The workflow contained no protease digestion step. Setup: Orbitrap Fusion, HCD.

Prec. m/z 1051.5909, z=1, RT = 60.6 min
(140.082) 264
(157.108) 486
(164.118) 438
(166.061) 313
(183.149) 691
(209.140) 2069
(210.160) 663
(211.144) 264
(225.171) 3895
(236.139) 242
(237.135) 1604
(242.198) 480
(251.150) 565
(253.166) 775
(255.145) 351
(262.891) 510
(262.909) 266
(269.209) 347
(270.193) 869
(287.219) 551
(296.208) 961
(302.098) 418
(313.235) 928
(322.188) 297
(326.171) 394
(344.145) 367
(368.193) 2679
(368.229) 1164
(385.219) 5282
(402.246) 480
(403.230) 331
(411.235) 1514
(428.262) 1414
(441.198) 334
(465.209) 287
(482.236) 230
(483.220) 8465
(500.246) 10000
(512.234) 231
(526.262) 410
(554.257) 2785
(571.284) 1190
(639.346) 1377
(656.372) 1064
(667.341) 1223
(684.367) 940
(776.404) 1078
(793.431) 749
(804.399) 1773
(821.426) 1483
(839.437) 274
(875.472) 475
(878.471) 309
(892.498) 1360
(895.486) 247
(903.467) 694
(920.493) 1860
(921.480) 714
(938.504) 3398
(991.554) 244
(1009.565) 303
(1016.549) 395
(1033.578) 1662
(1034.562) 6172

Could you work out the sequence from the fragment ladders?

Precursor record: m/z 1051.5909 | charge 1+ | neutral mass 1050.584 Da.

For the b series, read from the N-terminus and start from a proton (1.007):
b2 270.193: +269.186 = possibly L/I + R (order not shown)
b3 385.219: +115.026 = D
b4 500.246: +115.027 = D
b5 571.284: +71.038 = A
b6 684.367: +113.083 = L/I
b7 821.426: +137.059 = H
b8 920.493: +99.067 = V
From the last b ion to the whole peptide (MH+ - H2O): 113.09 = L/I

That gives [269.186 Da]DDALHVL; these steps do not settle the rest. L stands for leucine or isoleucine, which have the same mass.

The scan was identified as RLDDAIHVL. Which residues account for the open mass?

- RL: calculated 269.185, observed 269.186
Peptide mass: 1050.582 Da (calculated).

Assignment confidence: 0.99
Fragment matches:
- y(3), 368.23
- y(8), 895.49
- b(2), 270.19
- b(3), 385.22
- b(4), 500.25
- b(5), 571.28
- b(6), 684.37
- b(7), 821.43
- b(8), 920.49
- b(4)-18, 482.24
- b(4)-17, 483.22
- b(5)-17, 554.26
- b(6)-17, 667.34
- b(7)-17, 804.40
- b(8)-17, 903.47
- a(2), 242.20
- a(6), 656.37
- a(7), 793.43
- a(8), 892.50
- parent-18, 1033.58
- parent-17, 1034.56
- int HV-28, 209.14
- int HV, 237.14
- int IH, 251.15
- int DDA, 302.10
- int AIH, 322.19
- int LDD, 344.15